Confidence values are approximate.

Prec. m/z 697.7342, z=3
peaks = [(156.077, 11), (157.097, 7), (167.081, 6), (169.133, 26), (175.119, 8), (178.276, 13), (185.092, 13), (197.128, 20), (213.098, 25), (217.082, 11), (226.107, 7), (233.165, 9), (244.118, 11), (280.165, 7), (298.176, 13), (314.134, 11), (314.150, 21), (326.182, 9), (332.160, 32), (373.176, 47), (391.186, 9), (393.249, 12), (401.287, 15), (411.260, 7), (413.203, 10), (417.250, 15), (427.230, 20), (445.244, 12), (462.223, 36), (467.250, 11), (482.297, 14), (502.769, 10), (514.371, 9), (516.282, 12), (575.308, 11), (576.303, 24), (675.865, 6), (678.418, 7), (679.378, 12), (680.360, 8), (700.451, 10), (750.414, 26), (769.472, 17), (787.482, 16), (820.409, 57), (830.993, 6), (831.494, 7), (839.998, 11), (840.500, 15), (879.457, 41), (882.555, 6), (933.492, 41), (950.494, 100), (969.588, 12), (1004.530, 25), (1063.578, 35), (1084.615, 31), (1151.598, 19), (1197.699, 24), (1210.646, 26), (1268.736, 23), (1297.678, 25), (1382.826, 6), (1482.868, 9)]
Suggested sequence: TDPVPVTIALDSLS[-18.0106]WLLLR
Posterior probability: 65%
Runners-up: TDPVPVTIALDS[-18.0106]LSWLLLR, 20%
Positional isomers that this scan does not fully resolve.
Neutral mass: 2090.181 Da
Peaks accounted for for the first candidate: y(1) = 175.119 | y(3) = 401.287 | y(4) = 514.371 | y(5) = 700.451 | y(6) = 769.472 | y(7) = 882.555 | y(8) = 969.588 | y(9) = 1084.615 | y(10) = 1197.699 | y(11) = 1268.736 | y(13) = 1482.868 | y(15)^2 = 839.998 | b(2) = 217.082 | b(3) = 314.134 | b(4) = 413.203 | y(15)-18^2 = 830.993 | y(15)-18^2 iso1 = 831.494 | y(15)^2 iso1 = 840.500

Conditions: Proteins were cut into peptides with trypsin. Mass spectrometer used: Orbitrap Fusion Lumos.